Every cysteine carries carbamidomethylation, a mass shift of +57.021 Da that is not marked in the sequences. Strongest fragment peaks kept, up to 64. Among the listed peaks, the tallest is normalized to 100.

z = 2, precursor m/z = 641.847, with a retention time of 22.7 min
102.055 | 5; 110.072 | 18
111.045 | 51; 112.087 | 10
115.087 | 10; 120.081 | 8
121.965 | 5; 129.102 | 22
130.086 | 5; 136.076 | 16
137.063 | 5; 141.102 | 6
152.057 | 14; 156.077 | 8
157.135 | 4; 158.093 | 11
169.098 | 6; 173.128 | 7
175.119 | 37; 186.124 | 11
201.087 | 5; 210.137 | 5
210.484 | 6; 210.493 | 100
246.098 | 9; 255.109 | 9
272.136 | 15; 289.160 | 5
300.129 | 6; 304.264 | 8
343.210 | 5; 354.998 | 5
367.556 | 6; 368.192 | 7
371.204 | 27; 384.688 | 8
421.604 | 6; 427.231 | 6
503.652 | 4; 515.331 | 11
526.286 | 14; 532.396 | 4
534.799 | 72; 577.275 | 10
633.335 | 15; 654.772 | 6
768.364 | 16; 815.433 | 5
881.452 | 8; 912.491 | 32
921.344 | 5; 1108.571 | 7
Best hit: VDRPGNEIINR (99%)
Theoretical neutral mass: 1281.6789 Da
Explained intensity: 43%
Cleavage: one end was not made by the enzyme
Peak labels:
mz,ion
534.80,y9++
175.12,y1+
912.49,y8+
371.20,b3+
768.36,b7+
633.34,p-NH3++
272.14,y2-NH3+
526.29,y9-NH3++
158.09,y1-NH3+
515.33,y4+
112.09,Imm-R-NH3
384.69,b7++
881.45,b8+
1108.57,b10+
343.21,a3+
815.43,y7+
289.16,y2+
102.06,Imm-E

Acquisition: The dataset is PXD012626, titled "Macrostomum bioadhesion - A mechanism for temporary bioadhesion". The biological material was derived from Macrostomum lignano. Footprint, tail tissue or PNA pull-down proteins reduced (DTT), alkylated (iodoacetamide), digested with trypsin, chymotrypsin, V8, LysC or LysN, ZipTip C18 cleanup; nano-HPLC C18 column coupled to Q Exactive. Enzymatic digestion was performed using trypsin. Fragment spectra were generated by HCD and measured on Q Exactive.